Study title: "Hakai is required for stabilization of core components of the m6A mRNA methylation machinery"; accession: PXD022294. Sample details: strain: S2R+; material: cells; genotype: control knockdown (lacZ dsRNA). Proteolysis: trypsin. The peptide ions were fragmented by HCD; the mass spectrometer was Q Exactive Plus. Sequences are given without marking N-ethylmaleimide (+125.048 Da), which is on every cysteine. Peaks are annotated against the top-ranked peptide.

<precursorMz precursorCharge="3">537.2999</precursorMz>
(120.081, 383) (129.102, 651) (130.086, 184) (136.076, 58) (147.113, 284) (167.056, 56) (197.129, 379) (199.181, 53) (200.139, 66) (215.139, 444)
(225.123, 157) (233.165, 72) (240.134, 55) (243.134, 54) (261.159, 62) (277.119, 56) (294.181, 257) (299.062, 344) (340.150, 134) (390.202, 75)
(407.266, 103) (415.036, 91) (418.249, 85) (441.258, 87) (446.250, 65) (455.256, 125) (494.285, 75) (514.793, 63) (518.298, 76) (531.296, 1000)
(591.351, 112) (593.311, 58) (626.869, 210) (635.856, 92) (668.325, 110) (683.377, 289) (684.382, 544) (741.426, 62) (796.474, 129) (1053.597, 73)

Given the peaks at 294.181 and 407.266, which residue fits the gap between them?
Spacing 113.085 -> leucine or isoleucine (L/I), residue mass 113.084.

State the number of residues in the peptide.
13 residues long.

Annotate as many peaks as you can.
147.113 y1; 294.181 y2; 407.266 y3; 683.377 y5; 1053.597 y8; 591.351 y9²⁺; 626.869 y10²⁺; 418.249 y10³⁺; 684.382 y11²⁺; 494.285 y12³⁺; 243.134 b2; 129.102 y1-H2O; 130.086 y1-NH3; 518.298 y4-H2O; 225.123 b2-H2O; 340.150 b3-H2O; 668.325 b6-H2O; 455.256 b8-H2O²⁺; 593.311 b10-H2O²⁺; 215.139 a2; 531.296 parent-H2O³⁺; 200.139 int AK; 233.165 int LF-CO; 261.159 int LF; 277.119 int FE; 390.202 int LFE; 120.081 Imm-F

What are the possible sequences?
ELDAKEKLFEIFK (almost certain)